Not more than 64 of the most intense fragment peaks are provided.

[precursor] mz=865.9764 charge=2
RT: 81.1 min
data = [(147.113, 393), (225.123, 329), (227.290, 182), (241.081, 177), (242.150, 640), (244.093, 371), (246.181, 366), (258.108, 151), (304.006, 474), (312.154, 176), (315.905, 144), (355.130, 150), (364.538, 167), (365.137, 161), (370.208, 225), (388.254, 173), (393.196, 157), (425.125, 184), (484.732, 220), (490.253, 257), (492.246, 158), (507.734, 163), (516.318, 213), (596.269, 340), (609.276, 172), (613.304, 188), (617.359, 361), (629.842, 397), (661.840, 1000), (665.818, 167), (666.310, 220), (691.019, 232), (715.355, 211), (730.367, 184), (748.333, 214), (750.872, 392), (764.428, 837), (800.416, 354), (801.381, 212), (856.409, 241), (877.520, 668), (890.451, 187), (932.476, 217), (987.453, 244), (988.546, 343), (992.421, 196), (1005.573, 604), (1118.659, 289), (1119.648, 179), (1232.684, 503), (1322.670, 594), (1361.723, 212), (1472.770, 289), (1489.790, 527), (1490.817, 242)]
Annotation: 147.113 y1 +K | 388.254 y3 +LQ | 516.318 y4 +Q | 617.359 y5 +T | 764.428 y6 +F | 877.520 y7 +I | 1005.573 y8 +Q | 1118.659 y9 +L | 1232.684 y10 +N | 1361.723 y11 +E | 1489.790 y12 +Q | 242.150 b2 +LQ | 370.208 b3 +Q | 613.304 b5 +EN | 988.546 y8-NH3 | 1472.770 y12-NH3 | 800.416 y13-H2O^2+ | 225.123 b2-NH3 | 596.269 b5-NH3 | 244.093 int. EN | 258.108 int. QE
Matches: {"LQQENLQIFTQLQK": "high"}
Mods: none
Molecular formula: C77H127N21O24
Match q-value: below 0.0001
Species: Bos taurus

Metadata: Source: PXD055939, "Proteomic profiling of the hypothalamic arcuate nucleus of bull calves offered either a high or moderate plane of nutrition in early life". Sample: Bos taurus. Conditions of this sample: material: hypothalamic arcuate nucleus. Digestion enzyme: trypsin. Peptides were fragmented with HCD and the spectra were recorded on Q Exactive HF.